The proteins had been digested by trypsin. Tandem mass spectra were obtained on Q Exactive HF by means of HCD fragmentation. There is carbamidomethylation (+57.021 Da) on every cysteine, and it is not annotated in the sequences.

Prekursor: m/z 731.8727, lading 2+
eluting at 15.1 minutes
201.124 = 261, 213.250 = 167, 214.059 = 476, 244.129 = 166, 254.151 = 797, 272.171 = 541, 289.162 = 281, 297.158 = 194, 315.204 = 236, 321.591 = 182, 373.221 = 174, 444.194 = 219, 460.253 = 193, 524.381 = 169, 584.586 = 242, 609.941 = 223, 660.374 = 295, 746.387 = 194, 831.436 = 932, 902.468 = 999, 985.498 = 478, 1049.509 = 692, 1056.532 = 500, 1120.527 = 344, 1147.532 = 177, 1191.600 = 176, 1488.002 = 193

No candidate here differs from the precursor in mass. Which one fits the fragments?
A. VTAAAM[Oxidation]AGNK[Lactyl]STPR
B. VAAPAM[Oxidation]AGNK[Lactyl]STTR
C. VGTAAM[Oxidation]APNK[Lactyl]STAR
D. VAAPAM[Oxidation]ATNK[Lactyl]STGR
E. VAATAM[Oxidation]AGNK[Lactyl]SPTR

Answer: A
Matching the b and y ions to the spectrum gives 10 for A, 0 for B, 0 for C, 0 for D and 7 for E.

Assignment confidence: high, 90%
What each peak is: b2 (201.12), int. TAA (244.13), b3-H2O (254.15), y2 (272.17), y3 (373.22), y4 (460.25), y5 (660.37), y7 (831.44), y8 (902.47), y9 (1049.51), y10 (1120.53), y11 (1191.60)